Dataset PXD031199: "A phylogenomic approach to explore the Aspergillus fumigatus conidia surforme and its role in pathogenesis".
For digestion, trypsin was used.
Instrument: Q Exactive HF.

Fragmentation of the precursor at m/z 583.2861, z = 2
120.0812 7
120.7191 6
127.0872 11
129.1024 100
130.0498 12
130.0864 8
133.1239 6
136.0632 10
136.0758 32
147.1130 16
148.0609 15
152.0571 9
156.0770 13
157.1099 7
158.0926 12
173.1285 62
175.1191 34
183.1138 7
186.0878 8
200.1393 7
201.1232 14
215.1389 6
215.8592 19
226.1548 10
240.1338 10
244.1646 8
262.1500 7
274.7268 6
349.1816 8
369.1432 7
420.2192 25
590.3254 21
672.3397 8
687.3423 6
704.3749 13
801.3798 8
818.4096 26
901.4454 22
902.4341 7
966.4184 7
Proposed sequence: TVM[Oxidation]NNGIASSR
Confidence: almost certain, 99%
Chemical formula: C45H80N16O18S; Theoretical neutral mass: 1164.5557 Da; Mass error: +1.7 ppm; Share of listed intensity explained: 44%; Bond coverage: 8 of 10; Precursor neutral mass: 1164.558 Da
Fragment annotation: 175.1191 = y1; 262.1500 = y2; 349.1816 = y3; 420.2192 = y4; 590.3254 = y6; 704.3749 = y7; 818.4096 = y8; 201.1232 = b2; 157.1099 = y1-H2O; 158.0926 = y1-NH3; 687.3423 = y7-NH3; 801.3798 = y8-NH3; 901.4454 = y9-CH4SO; 183.1138 = b2-H2O; 173.1285 = a2